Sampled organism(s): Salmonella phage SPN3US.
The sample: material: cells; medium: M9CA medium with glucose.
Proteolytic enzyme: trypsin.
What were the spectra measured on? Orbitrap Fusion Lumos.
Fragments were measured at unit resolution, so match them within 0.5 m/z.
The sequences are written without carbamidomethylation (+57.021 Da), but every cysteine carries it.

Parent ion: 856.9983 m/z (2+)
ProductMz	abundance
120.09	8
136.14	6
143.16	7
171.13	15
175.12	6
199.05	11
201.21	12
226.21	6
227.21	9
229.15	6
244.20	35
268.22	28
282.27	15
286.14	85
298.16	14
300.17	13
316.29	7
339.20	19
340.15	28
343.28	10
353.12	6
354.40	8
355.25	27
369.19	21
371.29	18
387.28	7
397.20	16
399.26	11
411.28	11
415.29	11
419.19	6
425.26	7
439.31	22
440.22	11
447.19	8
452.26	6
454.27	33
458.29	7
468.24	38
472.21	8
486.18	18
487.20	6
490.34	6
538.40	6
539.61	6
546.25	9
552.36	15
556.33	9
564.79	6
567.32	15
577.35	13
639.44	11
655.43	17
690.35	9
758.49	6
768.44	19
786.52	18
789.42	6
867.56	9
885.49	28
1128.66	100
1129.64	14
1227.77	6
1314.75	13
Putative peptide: VADLSVPQ[Deamidated]LVLSFVPK
Reliability: 0.95
Alternative assignments: n/a
Molecular formula: C81H133N17O23; Error: +3.5 ppm; Intensity explained: 54%; Precursor neutral mass: 1711.982 Da; Stretches of unproven order: V1-A2, P7-Q8, P15-K16
Marked peaks: 244.20 y2; 343.28 y3; 490.34 y4; 577.35 y5; 690.35 y6; 789.42 y7; 452.26 y8++; 1128.66 y10; 564.79 y10++; 1227.77 y11; 1314.75 y12; 171.13 b2; 286.14 b3; 399.26 b4; 486.18 b5; 226.21 y2-H2O; 227.21 y2-NH3; 472.21 y4-H2O; 885.49 y8-NH3; 268.22 b3-H2O; 468.24 b5-H2O; 567.32 b6-H2O; 143.16 a2; 371.29 a4; 458.29 a5; 120.09 imm F; 487.20 b5 M+1; 1129.64 y10 M+1